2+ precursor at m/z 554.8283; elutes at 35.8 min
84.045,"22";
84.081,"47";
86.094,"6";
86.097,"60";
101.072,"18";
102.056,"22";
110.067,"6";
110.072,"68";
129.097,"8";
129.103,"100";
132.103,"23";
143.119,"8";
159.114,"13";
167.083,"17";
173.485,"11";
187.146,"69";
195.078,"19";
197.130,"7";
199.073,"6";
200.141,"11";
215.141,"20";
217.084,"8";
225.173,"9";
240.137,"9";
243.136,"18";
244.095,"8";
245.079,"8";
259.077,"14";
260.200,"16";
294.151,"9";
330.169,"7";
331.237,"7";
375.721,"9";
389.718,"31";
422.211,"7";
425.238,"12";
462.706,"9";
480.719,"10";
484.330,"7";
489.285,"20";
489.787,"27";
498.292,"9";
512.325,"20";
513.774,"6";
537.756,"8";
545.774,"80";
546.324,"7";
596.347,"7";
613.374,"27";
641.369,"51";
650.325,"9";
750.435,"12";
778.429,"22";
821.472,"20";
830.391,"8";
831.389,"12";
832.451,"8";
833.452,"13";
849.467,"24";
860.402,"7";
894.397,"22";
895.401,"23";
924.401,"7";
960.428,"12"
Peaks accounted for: 84.045 [E-H2O immonium], 84.081 [K-NH3 immonium], 86.097 [L/I immonium], 102.056 [E immonium], 110.072 [H immonium], 132.103 [y1], 260.200 [y2], 331.237 [y3], 389.718 [b6++], 425.238 [b7++], 484.330 [a4], 489.285 [b8++], 512.325 [b4], 546.324 [prec-NH3++], 613.374 [a5], 641.369 [b5], 750.435 [a6], 778.429 [b6], 821.472 [a7], 849.467 [b7]
Top candidate: RLLEEHAKL - 99%
Chemical formula: C49H85N15O14
Theoretical neutral mass: 1107.6400 Da
Error: +1.8 ppm
Protein match: B-cell receptor-associated protein 31 (BCAP31, P51572)
Taxon: Homo sapiens
Observed mass: 1107.642 Da
Further peaks fit a co-eluting peptide: TLDELDQKM(ox)/2 at m/z 554.76, with 215.141 [b2], 294.151 [y2], 330.169 [b3], 422.211 [y3], 650.325 [y5], 894.397 [y7]

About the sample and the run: This sample is of Homo sapiens origin. Data were acquired on peptides that had not been treated with a protease. Acquisition details: instrument Orbitrap Fusion, fragmentation HCD.